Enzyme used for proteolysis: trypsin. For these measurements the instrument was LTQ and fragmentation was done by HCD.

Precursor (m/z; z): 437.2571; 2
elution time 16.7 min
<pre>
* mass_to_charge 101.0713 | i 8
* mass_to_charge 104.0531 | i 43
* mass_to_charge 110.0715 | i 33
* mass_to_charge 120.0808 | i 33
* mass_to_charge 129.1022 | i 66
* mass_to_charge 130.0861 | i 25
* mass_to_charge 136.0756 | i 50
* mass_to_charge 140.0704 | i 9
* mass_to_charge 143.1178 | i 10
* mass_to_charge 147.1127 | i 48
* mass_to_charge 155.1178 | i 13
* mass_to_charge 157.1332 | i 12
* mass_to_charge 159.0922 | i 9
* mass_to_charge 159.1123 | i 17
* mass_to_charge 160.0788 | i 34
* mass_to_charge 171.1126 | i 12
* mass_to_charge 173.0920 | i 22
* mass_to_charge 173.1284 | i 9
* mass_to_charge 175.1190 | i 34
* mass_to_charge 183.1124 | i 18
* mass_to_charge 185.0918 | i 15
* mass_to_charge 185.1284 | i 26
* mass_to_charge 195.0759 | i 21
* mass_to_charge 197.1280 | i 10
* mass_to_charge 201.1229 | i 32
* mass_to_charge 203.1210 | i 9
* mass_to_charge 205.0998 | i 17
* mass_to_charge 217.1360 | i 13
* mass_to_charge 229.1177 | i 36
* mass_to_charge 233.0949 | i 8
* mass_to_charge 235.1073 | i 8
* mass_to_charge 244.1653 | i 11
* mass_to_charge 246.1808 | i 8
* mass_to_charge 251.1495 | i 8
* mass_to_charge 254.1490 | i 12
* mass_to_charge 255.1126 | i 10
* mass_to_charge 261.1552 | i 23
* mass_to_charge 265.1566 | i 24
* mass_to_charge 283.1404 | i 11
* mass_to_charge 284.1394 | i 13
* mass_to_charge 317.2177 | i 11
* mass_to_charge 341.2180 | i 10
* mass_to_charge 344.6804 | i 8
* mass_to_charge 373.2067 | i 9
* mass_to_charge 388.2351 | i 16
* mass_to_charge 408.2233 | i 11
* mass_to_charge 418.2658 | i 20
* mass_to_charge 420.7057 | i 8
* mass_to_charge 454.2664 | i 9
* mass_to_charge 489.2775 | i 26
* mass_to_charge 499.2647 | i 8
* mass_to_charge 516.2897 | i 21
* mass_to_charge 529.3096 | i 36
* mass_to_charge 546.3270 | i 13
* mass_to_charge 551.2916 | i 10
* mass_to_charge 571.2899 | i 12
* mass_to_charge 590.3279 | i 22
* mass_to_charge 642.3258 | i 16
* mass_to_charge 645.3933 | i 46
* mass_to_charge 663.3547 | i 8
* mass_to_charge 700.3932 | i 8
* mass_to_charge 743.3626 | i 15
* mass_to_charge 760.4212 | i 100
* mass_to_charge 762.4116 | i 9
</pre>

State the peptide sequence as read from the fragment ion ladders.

A neutral mass of 872.500 Da follows from the precursor at m/z 437.2571 with charge 2+.

We read the y series from the C-terminus, starting from water plus a proton (19.018):
y1 147.1127: +128.0949 = K
y3 317.2177: +170.1050 = perhaps A + V, or G + L/I (order unknown)
y4 418.2658: +101.0481 = T
y5 546.3270: +128.0612 = Q
y6 645.3933: +99.0663 = V
y7 760.4212: +115.0279 = D
Step from the last y ion to MH+: 113.09 = L/I

From these steps alone: LDVQT<170.1050>K. L is written for L/I.

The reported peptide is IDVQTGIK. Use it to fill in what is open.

170.1050 = GI (calculated 170.106)
Peptide mass: 872.497 Da (calculated).

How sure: 99%
Annotated peaks: 147.1127 = y1+ | 317.2177 = y3+ | 418.2658 = y4+ | 546.3270 = y5+ | 645.3933 = y6+ | 760.4212 = y7+ | 229.1177 = b2+ | 129.1022 = y1-H2O+ | 130.0861 = y1-NH3+ | 201.1229 = a2+ | 101.0713 = imm(Q)